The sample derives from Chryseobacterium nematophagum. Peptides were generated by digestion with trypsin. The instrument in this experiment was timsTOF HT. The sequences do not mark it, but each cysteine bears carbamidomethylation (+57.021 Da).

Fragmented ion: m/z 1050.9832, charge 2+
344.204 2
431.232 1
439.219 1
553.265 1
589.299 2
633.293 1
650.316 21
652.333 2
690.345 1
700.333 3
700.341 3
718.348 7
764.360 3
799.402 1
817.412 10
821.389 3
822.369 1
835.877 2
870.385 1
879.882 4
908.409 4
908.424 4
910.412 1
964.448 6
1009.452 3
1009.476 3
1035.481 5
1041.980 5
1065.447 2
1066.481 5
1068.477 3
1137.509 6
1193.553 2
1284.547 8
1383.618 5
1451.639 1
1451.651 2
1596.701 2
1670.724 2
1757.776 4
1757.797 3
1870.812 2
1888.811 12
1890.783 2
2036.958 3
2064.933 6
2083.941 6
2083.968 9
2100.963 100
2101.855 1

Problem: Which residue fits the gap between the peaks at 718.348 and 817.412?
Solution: The separation is 99.064, consistent with valine (V) at residue mass 99.068.

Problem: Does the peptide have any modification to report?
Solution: Yep: oxidation on M9.

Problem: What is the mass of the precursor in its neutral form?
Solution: By the relation M = (m/z − 1.00728) × 2, M is 2099.952 Da.

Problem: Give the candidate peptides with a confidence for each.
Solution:
1. VIMSGTEVM(+15.99)AGTSGNPNYEK (0.99)

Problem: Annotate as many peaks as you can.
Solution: 344.20 -> b3, 431.23 -> b4, 439.22 -> y3, 553.27 -> y4, 589.30 -> b6, 633.29 -> y5-17, 650.32 -> y5, 690.35 -> a7, 700.33 -> b7-18, 718.35 -> b7, 764.36 -> y6, 799.40 -> b8-18, 817.41 -> b8, 821.39 -> y7, 835.88 -> y16^2, 870.39 -> y17-18^2, 908.41 -> y8, 964.45 -> b9, 1009.45 -> y9, 1035.48 -> b10, 1041.98 -> prec-18^2, 1066.48 -> y10, 1137.51 -> y11, 1193.55 -> b12, 1284.55 -> y12, 1383.62 -> y13, 1451.65 -> b15, 1596.70 -> y15-17, 1670.72 -> y16, 1757.78 -> y17, 1870.81 -> y18-18, 1888.81 -> y18, 2100.96 -> prec

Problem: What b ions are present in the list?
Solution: b3, b4, b6, b7, b8, b9, b10, b12 and b15.

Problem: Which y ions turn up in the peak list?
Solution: y3, y4, y5, y6, y7, y8, y9, y10, y11, y12, y13, y16, y17 and y18.